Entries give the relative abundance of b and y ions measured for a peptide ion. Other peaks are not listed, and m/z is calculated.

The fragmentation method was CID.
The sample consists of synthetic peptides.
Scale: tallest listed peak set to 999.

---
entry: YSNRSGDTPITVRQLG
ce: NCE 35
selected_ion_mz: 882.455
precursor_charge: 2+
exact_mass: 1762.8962
mz_array: [251.103, 317.182, 365.146, 441.191, 442.272, 473.283, 521.247, 546.259, 550.309, 572.352, 596.783, 608.279, 622.336, 646.318, 665.300, 673.399, 700.386, 724.368, 757.408, 780.327, 786.483, 788.397, 800.924, 844.939, 883.536, 978.428, 984.584, 1091.512, 1099.611, 1156.632, 1192.559, 1243.664, 1291.628, 1575.787]
intensity_array: [1, 3, 3, 4, 6, 19, 24, 3, 16, 19, 3, 15, 8, 5, 13, 41, 12, 71, 16, 999, 8, 22, 11, 41, 1, 1, 937, 42, 12, 31, 16, 55, 15, 1]
assignment: ["b2", "y3", "b3", "b8^2", "y8^2", "y4", "b4", "b10^2", "y10^2", "y5", "b11^2", "b5", "y12^2", "b12^2", "b6", "y6", "y13^2", "b13^2", "y14^2", "b7", "y7", "b14^2", "y15^2", "b15^2", "y8", "b9", "y9", "b10", "y10", "y11", "b11", "y12", "b12", "b14"]

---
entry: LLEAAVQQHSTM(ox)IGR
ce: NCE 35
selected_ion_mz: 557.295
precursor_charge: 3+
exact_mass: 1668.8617
mz_array: [173.116, 175.119, 227.175, 232.140, 297.157, 345.224, 356.218, 409.203, 427.255, 473.232, 492.260, 498.292, 537.261, 539.288, 586.796, 589.812, 593.308, 597.361, 622.314, 657.833, 663.330, 680.340, 719.872, 722.354, 725.419, 748.382, 778.896, 817.398, 853.478, 945.457, 1073.516, 1077.569, 1325.652]
intensity_array: [1, 5, 77, 5, 1, 4, 25, 11, 19, 18, 12, 28, 66, 115, 102, 2, 4, 17, 82, 134, 3, 9, 1, 999, 7, 2, 60, 2, 2, 2, 2, 1, 1]
assignment: ["y3^2", "y1", "b2", "y2", "y5^2", "y3", "b3", "y7^2", "b4", "y8^2", "y4", "b5", "y9^2", "b10^2", "y10^2", "b11^2", "y5", "b6", "y11^2", "y12^2", "b12^2", "y6", "b13^2", "y13^2", "b7", "b14^2", "y14^2", "y7", "b8", "y8", "y9", "b10", "b12"]

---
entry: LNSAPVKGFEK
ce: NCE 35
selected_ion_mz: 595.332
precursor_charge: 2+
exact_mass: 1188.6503
mz_array: [228.134, 276.155, 315.166, 354.208, 384.224, 386.203, 402.734, 423.224, 438.253, 457.758, 480.245, 481.769, 483.256, 522.280, 538.790, 582.325, 608.340, 707.409, 710.420, 767.441, 804.461, 875.499, 914.509, 962.531, 1043.552, 1076.573]
intensity_array: [124, 18, 88, 1, 2, 26, 133, 13, 34, 2, 145, 221, 10, 9, 288, 11, 66, 25, 14, 6, 999, 194, 37, 348, 98, 17]
assignment: ["b2", "y2", "b3", "y6^2", "b8^2", "b4", "y7^2", "y3", "y8^2", "b9^2", "y4", "y9^2", "b5", "b10^2", "y10^2", "b6", "y5", "y6", "b7", "b8", "y7", "y8", "b9", "y9", "b10", "y10"]

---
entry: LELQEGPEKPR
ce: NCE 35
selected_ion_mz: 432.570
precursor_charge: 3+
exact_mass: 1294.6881
mz_array: [175.119, 200.637, 243.134, 265.158, 272.172, 313.685, 342.195, 356.218, 400.267, 406.717, 470.746, 484.277, 512.769, 527.288, 529.309, 561.295, 591.809, 613.319, 626.362, 670.341, 683.383, 767.393, 812.426, 896.436, 940.485, 1121.584]
intensity_array: [11, 2, 148, 2, 7, 7, 57, 17, 15, 32, 80, 5, 4, 999, 8, 3, 167, 11, 3, 2, 6, 4, 5, 1, 1, 1]
assignment: ["y1", "y3^2", "b2", "y4^2", "y2", "y5^2", "y6^2", "b3", "y3", "y7^2", "y8^2", "b4", "b9^2", "y9^2", "y4", "b10^2", "y10^2", "b5", "y5", "b6", "y6", "b7", "y7", "b8", "y8", "b10"]

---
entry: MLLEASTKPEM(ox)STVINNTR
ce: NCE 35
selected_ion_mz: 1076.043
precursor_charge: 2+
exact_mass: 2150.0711
mz_array: [358.216, 390.210, 486.265, 487.258, 504.252, 526.264, 550.786, 558.296, 617.337, 624.304, 639.311, 645.328, 716.405, 718.344, 746.375, 753.883, 797.399, 817.453, 824.420, 832.917, 874.470, 881.442, 904.485, 938.463, 971.523, 988.987, 1010.523, 1051.520, 1100.566, 1180.563, 1247.601, 1277.615, 1334.633, 1405.710, 1435.681, 1506.758, 1534.749, 1593.790, 1647.833, 1664.827, 1761.876, 1793.870, 1875.919, 1906.954, 1976.967]
intensity_array: [10, 18, 8, 52, 88, 3, 1, 79, 79, 4, 23, 29, 29, 6, 37, 6, 44, 24, 15, 61, 83, 7, 64, 16, 42, 21, 17, 77, 36, 14, 28, 999, 8, 116, 12, 49, 16, 58, 40, 23, 6, 11, 4, 4, 5]
assignment: ["b3", "y3", "b9^2", "b4", "y4", "y9^2", "b10^2", "b5", "y5", "b11^2", "y11^2", "b6", "y6", "b13^2", "b7", "y13^2", "y14^2", "y7", "b15^2", "y15^2", "b8", "b16^2", "y8", "b17^2", "b9", "b18^2", "y18^2", "y9", "b10", "y10", "b11", "y11", "b12", "y12", "b13", "y13", "b14", "y14", "b15", "y15", "b16", "y16", "b17", "y17", "b18"]

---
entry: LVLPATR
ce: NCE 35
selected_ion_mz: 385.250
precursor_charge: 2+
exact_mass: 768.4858
mz_array: [175.119, 213.160, 222.632, 276.167, 279.174, 326.244, 328.708, 347.204, 423.297, 444.257, 494.334, 557.341, 595.381, 656.409]
intensity_array: [4, 568, 28, 4, 314, 375, 4, 12, 4, 766, 2, 999, 2, 15]
assignment: ["y1", "b2", "y4^2", "y2", "y5^2", "b3", "y6^2", "y3", "b4", "y4", "b5", "y5", "b6", "y6"]

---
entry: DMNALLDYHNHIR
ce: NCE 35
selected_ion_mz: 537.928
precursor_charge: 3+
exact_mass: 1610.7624
mz_array: [175.119, 213.135, 247.075, 270.156, 288.203, 338.686, 361.118, 420.217, 425.262, 432.155, 477.731, 534.273, 539.305, 545.239, 590.815, 626.333, 658.323, 676.364, 683.355, 719.333, 748.875, 773.350, 839.427, 936.413, 954.454, 1067.538, 1073.472]
intensity_array: [9, 11, 114, 5, 13, 16, 62, 137, 26, 90, 112, 6, 8, 23, 380, 294, 46, 41, 999, 17, 12, 19, 14, 3, 3, 2, 2]
assignment: ["y1", "y3^2", "b2", "y4^2", "y2", "y5^2", "b3", "y6^2", "y3", "b4", "y7^2", "y8^2", "y4", "b5", "y9^2", "y10^2", "b6", "y5", "y11^2", "b12^2", "y12^2", "b7", "y6", "b8", "y7", "y8", "b9"]

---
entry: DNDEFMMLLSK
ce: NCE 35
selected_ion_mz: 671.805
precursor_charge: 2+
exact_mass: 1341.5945
mz_array: [230.077, 234.145, 296.180, 345.104, 347.229, 435.235, 460.313, 474.147, 557.270, 591.353, 614.291, 621.215, 722.394, 752.256, 869.462, 883.296, 996.380, 998.505, 1109.464, 1113.532, 1196.496, 1227.575]
intensity_array: [107, 290, 4, 141, 348, 5, 466, 262, 80, 487, 60, 277, 692, 169, 999, 181, 311, 337, 445, 435, 95, 4]
assignment: ["b2", "y2", "y5^2", "b3", "y3", "y7^2", "y4", "b4", "y9^2", "y5", "y10^2", "b5", "y6", "b6", "y7", "b7", "b8", "y8", "b9", "y9", "b10", "y10"]

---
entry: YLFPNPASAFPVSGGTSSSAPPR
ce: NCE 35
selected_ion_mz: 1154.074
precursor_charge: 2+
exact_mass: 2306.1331
mz_array: [369.224, 424.223, 440.262, 502.244, 521.276, 527.294, 600.304, 614.326, 635.319, 701.358, 709.357, 732.372, 788.392, 802.405, 803.409, 836.918, 859.427, 890.441, 893.940, 916.448, 942.466, 961.478, 1003.480, 1016.000, 1072.542, 1102.549, 1108.546, 1199.601, 1205.599, 1304.667, 1346.670, 1391.699, 1417.707, 1448.721, 1504.739, 1505.742, 1575.776, 1606.790, 1672.829, 1693.822, 1780.854, 1786.872, 1867.886, 1883.925, 1938.923]
intensity_array: [85, 12, 13, 1, 16, 18, 4, 23, 32, 35, 6, 12, 6, 26, 48, 137, 32, 24, 10, 104, 999, 95, 164, 724, 5, 18, 255, 865, 11, 80, 306, 30, 103, 12, 124, 113, 14, 27, 165, 11, 9, 10, 12, 37, 88]
assignment: ["y3", "b3", "y4", "y11^2", "b4", "y5", "y13^2", "y6", "b5", "y7", "y15^2", "b6", "y17^2", "y8", "b7", "y18^2", "y9", "b8", "y19^2", "y10", "y20^2", "b9", "y11", "y21^2", "y22^2", "y12", "b10", "y13", "b11", "b12", "y14", "b13", "y15", "b14", "y16", "b15", "y17", "b16", "y18", "b17", "b18", "y19", "b19", "y20", "b20"]